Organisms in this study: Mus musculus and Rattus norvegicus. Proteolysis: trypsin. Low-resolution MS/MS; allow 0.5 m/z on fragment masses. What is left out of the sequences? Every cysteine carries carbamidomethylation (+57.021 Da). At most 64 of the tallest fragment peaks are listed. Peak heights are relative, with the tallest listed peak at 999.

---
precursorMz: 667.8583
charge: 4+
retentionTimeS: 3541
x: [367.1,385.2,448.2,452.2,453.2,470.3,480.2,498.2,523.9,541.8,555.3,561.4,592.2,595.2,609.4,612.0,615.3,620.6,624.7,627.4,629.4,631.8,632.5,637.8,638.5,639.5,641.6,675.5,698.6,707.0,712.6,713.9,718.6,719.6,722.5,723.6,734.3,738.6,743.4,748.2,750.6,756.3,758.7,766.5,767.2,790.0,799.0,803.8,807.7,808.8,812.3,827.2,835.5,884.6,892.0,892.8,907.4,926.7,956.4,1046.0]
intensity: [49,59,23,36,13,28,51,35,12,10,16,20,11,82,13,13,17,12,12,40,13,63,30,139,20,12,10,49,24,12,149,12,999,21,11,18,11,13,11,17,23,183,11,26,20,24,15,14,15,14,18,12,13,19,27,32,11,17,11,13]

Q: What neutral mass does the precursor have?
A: 2667.404 Da. Working: subtract the proton mass 1.00728 from the m/z, then multiply by 4.

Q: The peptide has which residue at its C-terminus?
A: That is arginine (R).

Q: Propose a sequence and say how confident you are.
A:
1. EGDTIELQCQVTGKPKPIILWSR	0.99

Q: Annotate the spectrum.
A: b4-H2O 385.2; y3 448.2; b5-H2O 498.2; y4 561.4; y15+++ 595.2; y12++ 698.6; y18-H2O+++ 712.6; y18+++ 718.6; y19+++ 756.3; y20+++ 790.0; y15++ 892.0

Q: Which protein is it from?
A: MAM domain-containing glycosylphosphatidylinositol anchor protein 2 (Mdga2, P60755, Mus musculus), residues 457 to 479 (other genes whose proteins hold it: 2).

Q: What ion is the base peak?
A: That's y18+++ at m/z 718.6, in other words the last 18 residues (ELQCQVTGKPKPIILWSR), charge 3+.

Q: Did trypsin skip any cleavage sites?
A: No site was missed.

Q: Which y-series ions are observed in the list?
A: y3, y4, y12, y15, y18, y19 and y20.